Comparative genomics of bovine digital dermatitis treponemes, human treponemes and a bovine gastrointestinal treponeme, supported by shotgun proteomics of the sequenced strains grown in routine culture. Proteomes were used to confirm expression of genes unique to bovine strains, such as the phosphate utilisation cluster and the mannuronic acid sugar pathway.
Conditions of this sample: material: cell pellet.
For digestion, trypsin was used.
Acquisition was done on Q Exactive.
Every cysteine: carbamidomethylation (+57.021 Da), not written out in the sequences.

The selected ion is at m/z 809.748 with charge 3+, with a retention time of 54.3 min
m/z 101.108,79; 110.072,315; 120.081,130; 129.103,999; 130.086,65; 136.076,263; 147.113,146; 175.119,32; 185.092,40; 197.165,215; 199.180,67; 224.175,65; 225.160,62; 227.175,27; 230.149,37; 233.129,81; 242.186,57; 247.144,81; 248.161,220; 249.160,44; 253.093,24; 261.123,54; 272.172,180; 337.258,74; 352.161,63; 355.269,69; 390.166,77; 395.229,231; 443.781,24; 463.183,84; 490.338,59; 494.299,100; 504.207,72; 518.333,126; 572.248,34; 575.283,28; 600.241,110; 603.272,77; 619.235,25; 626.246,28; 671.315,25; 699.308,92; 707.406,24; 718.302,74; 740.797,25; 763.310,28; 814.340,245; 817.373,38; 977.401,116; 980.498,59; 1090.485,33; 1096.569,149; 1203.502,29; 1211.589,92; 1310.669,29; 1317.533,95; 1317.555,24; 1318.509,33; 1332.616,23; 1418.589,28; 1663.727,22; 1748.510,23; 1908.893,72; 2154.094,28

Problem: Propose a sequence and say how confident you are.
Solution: {"KLIYPSYDHVDPYENVVFTK": "high"}

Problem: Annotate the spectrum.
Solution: [(101.108, "a_1+"), (110.072, "immonium H"), (120.081, "immonium F"), (129.103, "y_1-H2O+"), (130.086, "y_1-NH3+"), (136.076, "immonium Y"), (147.113, "y_1+"), (185.092, "internal-PS"), (199.180, "internal-LI-CO"), (224.175, "b_2-H2O+"), (225.160, "b_2-NH3+"), (227.175, "internal-LI"), (230.149, "y_2-H2O+"), (233.129, "internal-YP-CO"), (242.186, "b_2+"), (247.144, "internal-VF"), (248.161, "y_2+"), (253.093, "internal-DH"), (261.123, "internal-YP"), (337.258, "b_3-H2O+"), (352.161, "internal-DHV"), (355.269, "b_3+"), (390.166, "internal-PYE"), (395.229, "y_3+"), (463.183, "internal-PSYD"), (490.338, "a_4+"), (494.299, "y_4+"), (504.207, "internal-PYEN"), (518.333, "b_4+"), (600.241, "internal-PSYDH"), (603.272, "internal-PYENV"), (699.308, "internal-PSYDHV"), (707.406, "y_6+"), (980.498, "b_8+"), (1096.569, "y_9+"), (1211.589, "y_10+"), (1310.669, "y_11+")]

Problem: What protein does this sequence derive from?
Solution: Lipoprotein (TPHV1_20210, A0A0B7GT70, Treponema phagedenis), residues 221 to 240 (shared; other genes: 1).